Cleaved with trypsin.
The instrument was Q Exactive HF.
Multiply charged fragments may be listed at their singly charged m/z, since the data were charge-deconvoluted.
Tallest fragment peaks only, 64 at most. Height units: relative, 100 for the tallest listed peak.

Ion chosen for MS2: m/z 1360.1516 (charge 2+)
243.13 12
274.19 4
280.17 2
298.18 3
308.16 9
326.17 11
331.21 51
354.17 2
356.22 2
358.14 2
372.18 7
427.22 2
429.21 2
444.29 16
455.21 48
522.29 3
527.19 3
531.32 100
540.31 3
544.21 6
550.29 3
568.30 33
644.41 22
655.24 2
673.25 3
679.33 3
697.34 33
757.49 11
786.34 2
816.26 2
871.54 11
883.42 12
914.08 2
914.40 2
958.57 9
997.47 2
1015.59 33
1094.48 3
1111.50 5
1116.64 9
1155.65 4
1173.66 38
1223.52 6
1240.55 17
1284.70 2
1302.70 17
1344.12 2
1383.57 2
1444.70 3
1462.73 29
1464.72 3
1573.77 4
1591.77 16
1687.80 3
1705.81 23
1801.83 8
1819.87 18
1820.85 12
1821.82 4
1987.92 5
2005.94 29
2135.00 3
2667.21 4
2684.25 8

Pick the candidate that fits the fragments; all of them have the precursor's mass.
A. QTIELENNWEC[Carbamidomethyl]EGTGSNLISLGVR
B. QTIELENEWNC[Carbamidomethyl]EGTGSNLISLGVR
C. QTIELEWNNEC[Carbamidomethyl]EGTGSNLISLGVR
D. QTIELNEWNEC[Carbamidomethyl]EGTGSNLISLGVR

Choice C, QTIELEWNNEC[Carbamidomethyl]EGTGSNLISLGVR. For the b and y ions, the match counts are 16 for A, 15 for B, 18 for C and 16 for D.

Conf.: high
Peak annotations: 243.13 = int IE | 274.19 = y(2) | 326.17 = b(3)-NH3 | 331.21 = y(3) | 354.17 = int ELE-H2O | 356.22 = int IEL | 358.14 = int NNE | 372.18 = int ELE | 429.21 = int LEW | 444.29 = y(4) | 455.21 = b(4)-NH3 | 531.32 = y(5) | 544.21 = int EWNN | 568.30 = b(5)-NH3 | 644.41 = y(6) | 697.34 = b(6)-NH3 | 757.49 = y(7) | 871.54 = y(8) | 883.42 = b(7)-NH3 | 958.57 = y(9) | 997.47 = b(8)-NH3 | 1015.59 = y(10) | 1111.50 = b(9)-NH3 | 1116.64 = y(11) | 1155.65 = y(12)-H2O | 1173.66 = y(12) | 1240.55 = b(10)-NH3 | 1284.70 = y(13)-H2O | 1302.70 = y(13) | 1462.73 = y(14) | 1573.77 = y(15)-H2O | 1591.77 = y(15) | 1687.80 = y(16)-H2O | 1705.81 = y(16) | 1819.87 = y(17) | 1987.92 = y(18)-H2O | 2005.94 = y(18) | 2135.00 = y(19)